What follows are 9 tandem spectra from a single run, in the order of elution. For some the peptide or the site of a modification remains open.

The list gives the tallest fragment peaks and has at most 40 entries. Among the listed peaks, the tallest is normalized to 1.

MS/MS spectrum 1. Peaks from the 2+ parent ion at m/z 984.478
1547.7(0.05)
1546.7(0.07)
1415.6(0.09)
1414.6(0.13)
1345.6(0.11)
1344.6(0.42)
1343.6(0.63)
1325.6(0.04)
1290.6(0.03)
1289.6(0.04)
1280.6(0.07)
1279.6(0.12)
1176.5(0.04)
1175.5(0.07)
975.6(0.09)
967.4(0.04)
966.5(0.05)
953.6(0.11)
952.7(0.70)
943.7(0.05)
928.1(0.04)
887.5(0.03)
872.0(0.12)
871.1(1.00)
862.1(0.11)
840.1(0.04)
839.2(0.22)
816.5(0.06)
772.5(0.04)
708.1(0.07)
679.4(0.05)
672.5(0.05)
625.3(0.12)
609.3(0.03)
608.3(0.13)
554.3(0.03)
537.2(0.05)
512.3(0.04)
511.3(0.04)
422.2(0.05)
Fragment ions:
422.2,y_4
679.4,y_7
816.5,y_8
887.5,y_9
1175.5,y_12
1343.6,y_14
672.5,y_14²⁺
1414.6,y_15
708.1,y_15²⁺
871.1,y_19²⁺
928.1,y_20²⁺
554.3,b_6
625.3,b_7
1289.6,b_14
1546.7,b_17
1325.6,y_14-H2O
862.1,y_19-H2O²⁺
537.2,b_6-NH3
608.3,b_7-NH3
975.6,precursor-H2O²⁺
609.3,b_7-NH3 isotope
1176.5,y_12 isotope
1290.6,b_14 isotope
1344.6,y_14 isotope
1415.6,y_15 isotope
1547.7,b_17 isotope
Top candidate: LNPTGAAPAGC[Carbamidomethyl]AAHSAVAM[Oxidation]GK [90%]
Measured neutral mass: 1966.941 Da | Order not fixed by the main ion series: P3-A6, P8-A9, G10-A12, S15-V17, A18-K21

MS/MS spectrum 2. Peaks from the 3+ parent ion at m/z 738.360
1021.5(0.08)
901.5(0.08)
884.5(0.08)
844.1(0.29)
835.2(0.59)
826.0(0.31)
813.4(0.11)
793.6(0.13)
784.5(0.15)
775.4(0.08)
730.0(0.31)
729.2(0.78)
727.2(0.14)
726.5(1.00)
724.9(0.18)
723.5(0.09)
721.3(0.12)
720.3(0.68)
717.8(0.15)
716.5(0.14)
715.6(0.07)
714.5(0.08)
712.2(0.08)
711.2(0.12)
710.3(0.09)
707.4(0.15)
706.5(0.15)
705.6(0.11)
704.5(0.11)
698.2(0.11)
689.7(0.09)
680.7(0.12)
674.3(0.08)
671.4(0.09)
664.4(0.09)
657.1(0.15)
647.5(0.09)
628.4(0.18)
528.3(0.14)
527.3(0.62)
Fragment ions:
527.3,y_5
729.2,y_7
901.5,y_9
657.1,b_13²⁺
793.6,b_16²⁺
844.1,b_17²⁺
884.5,y_9-NH3
784.5,b_16-H2O²⁺
835.2,b_17-H2O²⁺
628.4,y_6 or y_13²⁺
528.3,y_5 isotope
730.0,y_7 isotope
Top candidate: SEESTTVHSSPVATATTPSPAR [90%]
Measured neutral mass: 2212.058 Da | Order not fixed by the main ion series: S1-A13, T14-A15, P18-R22

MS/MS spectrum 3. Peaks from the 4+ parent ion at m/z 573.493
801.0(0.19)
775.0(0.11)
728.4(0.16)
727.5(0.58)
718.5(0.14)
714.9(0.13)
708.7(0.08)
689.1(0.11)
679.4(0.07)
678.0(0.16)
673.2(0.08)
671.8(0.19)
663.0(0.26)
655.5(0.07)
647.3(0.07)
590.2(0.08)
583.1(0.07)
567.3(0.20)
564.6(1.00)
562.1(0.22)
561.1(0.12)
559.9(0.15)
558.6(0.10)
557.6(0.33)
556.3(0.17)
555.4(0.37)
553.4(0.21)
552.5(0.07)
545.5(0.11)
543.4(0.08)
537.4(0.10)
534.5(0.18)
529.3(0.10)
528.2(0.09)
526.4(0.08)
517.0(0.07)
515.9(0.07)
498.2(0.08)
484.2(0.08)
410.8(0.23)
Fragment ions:
647.3,y_5
526.4,y_8²⁺
583.1,y_9²⁺
663.0,y_10²⁺
727.5,y_11²⁺
801.0,y_12²⁺
590.2,b_5
564.6,b_9²⁺
673.2,b_6-H2O
555.4,b_9-H2O²⁺
Top candidate: MEAEETM[Oxidation]EC[Carbamidomethyl]LQEFPEHHK [75%] or M[Oxidation]EAEETMEC[Carbamidomethyl]LQEFPEHHK [10%]
Measured neutral mass: 2289.943 Da

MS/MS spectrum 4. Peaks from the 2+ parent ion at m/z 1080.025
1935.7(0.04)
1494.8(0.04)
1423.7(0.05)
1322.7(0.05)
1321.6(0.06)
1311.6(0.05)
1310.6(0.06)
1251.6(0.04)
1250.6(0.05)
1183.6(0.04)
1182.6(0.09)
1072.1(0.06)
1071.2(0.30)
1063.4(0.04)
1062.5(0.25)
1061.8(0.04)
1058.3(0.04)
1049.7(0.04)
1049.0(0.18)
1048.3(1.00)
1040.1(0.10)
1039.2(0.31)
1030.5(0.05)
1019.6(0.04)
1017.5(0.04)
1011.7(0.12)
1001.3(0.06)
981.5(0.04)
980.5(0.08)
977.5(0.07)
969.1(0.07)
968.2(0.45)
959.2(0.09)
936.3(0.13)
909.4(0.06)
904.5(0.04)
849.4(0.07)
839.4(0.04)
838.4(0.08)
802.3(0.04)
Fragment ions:
838.4,y_7
909.4,y_8
980.5,y_9
1182.6,y_11
1310.6,y_12
1423.7,y_13
1494.8,y_14
968.2,y_19²⁺
1011.7,y_20²⁺
849.4,b_9
977.5,b_10
1250.6,b_13
1321.6,b_14
959.2,y_19-H2O²⁺
1071.2,precursor-H2O²⁺
839.4,y_7 isotope
981.5,y_9 isotope
1183.6,y_11 isotope
1251.6,b_13 isotope
1311.6,y_12 isotope
1322.7,b_14 isotope
Top candidate: HSPAGSQALQTTAASELM[Oxidation]SQK [90%]
Measured neutral mass: 2158.035 Da | Order not fixed by the main ion series: P3-Q7, S15-K21

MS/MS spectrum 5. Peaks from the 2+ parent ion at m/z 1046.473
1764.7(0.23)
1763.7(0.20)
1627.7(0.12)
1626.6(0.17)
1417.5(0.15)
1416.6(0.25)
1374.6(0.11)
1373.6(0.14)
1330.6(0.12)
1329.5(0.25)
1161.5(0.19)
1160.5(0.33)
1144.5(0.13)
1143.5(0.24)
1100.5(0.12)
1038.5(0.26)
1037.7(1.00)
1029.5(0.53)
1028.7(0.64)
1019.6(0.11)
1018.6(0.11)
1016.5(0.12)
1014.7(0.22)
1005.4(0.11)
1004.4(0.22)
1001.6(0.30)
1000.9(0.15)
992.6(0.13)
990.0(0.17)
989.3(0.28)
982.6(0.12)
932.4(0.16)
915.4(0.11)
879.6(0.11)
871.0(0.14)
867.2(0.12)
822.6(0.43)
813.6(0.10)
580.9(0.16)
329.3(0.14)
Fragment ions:
329.3,y_3
1160.5,y_11
580.9,y_11²⁺
822.6,y_16²⁺
879.6,y_17²⁺
990.0,y_19²⁺
932.4,b_10
1763.7,b_18
1143.5,y_11-NH3
1329.5,y_13-NH3
1416.6,y_14-NH3
1626.6,y_16-NH3
915.4,b_10-NH3
989.3,b_11 or y_8
1037.7,precursor-H2O²⁺
1144.5,y_11-NH3 isotope
1161.5,y_11 isotope
1330.6,y_13-NH3 isotope
1417.5,y_14-NH3 isotope
1627.7,y_16-NH3 isotope
1764.7,b_18 isotope
Top candidate: GGGYNPLSGEGGGAC[Carbamidomethyl]SWRPGR [90%]
Measured neutral mass: 2090.931 Da | Order not fixed by the main ion series: G3-Y4, P6-E10, G11-R18, P19-R21

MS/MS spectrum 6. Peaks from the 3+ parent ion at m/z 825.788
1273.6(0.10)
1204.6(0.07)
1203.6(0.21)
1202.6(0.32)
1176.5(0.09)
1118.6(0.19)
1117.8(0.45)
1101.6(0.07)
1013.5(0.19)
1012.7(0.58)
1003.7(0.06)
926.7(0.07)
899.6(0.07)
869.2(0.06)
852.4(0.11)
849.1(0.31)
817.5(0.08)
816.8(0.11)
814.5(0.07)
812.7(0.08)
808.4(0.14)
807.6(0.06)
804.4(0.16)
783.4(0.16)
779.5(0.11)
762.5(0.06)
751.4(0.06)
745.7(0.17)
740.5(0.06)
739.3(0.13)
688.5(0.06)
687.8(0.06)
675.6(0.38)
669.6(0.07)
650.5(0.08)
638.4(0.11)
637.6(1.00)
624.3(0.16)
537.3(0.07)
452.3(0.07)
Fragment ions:
537.3,y_4
624.3,y_5
739.3,y_6
852.4,y_7
1176.5,y_10
1273.6,y_11
637.6,y_11²⁺
687.8,y_12²⁺
849.1,y_15²⁺
899.6,y_16²⁺
1012.7,y_18²⁺
675.6,y_18³⁺
1117.8,y_20²⁺
745.7,y_20³⁺
783.4,y_21³⁺
452.3,b_4
779.5,b_7
1101.6,b_10
1202.6,b_11
650.5,b_12²⁺
812.7,b_15²⁺
869.2,b_16²⁺
926.7,b_17²⁺
762.5,b_7-NH3
740.5,y_6 isotope
1203.6,b_11 isotope
Top candidate: KIPIPETPPQTPPQVLDSPHQR [99%]
Measured neutral mass: 2474.342 Da | Order not fixed by the main ion series: P3-I4, P5-E6, P8-Q10, P13-V15, P19-R22

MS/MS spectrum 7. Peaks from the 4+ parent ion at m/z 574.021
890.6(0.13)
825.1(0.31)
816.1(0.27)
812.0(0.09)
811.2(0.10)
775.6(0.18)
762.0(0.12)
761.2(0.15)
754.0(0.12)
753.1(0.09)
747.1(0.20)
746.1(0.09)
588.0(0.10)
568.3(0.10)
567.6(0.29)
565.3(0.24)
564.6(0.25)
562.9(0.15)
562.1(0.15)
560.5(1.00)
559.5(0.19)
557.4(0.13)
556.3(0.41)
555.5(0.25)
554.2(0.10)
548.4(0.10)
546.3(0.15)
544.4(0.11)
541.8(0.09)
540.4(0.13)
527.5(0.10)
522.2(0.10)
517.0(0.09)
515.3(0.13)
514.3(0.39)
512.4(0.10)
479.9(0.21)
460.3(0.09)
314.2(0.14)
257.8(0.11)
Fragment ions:
514.3,y_4
257.8,y_4²⁺
753.1,b_13²⁺
825.1,b_15²⁺
890.6,b_16²⁺
816.1,b_15-H2O²⁺
515.3,y_4 isotope
Top candidate: DKEDPQEMPHSPLGSMPEIR [60%]
Measured neutral mass: 2292.055 Da

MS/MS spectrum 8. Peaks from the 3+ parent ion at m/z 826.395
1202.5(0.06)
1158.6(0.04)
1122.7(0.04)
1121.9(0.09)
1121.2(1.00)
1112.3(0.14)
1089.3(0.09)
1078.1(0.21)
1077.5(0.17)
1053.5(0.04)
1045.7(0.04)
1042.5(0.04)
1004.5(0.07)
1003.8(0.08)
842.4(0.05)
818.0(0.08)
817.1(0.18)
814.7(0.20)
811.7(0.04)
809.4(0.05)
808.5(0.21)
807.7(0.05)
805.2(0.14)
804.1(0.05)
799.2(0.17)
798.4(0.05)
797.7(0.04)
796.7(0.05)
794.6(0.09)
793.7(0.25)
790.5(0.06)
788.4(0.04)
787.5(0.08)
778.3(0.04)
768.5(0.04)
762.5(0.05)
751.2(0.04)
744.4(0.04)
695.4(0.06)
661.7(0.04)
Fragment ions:
842.4,y_7
1042.5,y_9
1202.5,y_10
744.4,y_13²⁺
1003.8,y_18²⁺
1077.5,y_19²⁺
1121.2,y_20²⁺
793.7,y_21³⁺
1089.3,b_10
1112.3,y_20-H2O²⁺
1158.6,b_11-H2O
Top candidate: VHSFGGEYLVSVC[Carbamidomethyl]SINAM[Oxidation]HPTR [90%]
Measured neutral mass: 2476.163 Da | Order not fixed by the main ion series: G5-L9, S11-V12, S14-I15, N16-R22

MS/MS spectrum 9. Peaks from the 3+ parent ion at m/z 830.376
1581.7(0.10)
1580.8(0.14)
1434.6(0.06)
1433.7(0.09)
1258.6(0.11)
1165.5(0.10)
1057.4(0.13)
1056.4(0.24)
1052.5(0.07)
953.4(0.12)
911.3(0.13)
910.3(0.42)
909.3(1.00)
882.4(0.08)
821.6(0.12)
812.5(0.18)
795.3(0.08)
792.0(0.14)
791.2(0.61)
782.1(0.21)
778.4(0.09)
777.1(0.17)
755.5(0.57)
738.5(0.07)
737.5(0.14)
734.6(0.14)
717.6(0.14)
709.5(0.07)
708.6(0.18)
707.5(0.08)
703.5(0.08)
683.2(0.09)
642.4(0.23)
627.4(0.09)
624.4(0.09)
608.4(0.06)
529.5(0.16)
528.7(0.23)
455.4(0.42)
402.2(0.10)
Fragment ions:
683.2,y_5
909.3,y_7
455.4,y_7²⁺
1056.4,y_8
528.7,y_8²⁺
755.5,y_18³⁺
1433.7,b_12
717.6,b_12²⁺
1580.8,b_13
791.2,b_13²⁺
795.3,y_6-NH3
1165.5,b_10-H2O
708.6,b_12-H2O²⁺
782.1,b_13-H2O²⁺
812.5,y_6 or a_7
910.3,y_7 isotope
1057.4,y_8 isotope
1434.6,b_12 isotope
1581.7,b_13 isotope
Top candidate: IISEHFLVEDSYFPENM[Oxidation]C[Carbamidomethyl]SR [60%]
Measured neutral mass: 2488.106 Da

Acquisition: Sample conditions: run type: standard; material: synthetic tryptic peptide pool. The measurements used Orbitrap Fusion ETD as the mass spectrometer and CID for fragmentation. Fragment masses are of low resolution, good to about 0.5 m/z. Sample: chemically synthesised peptides.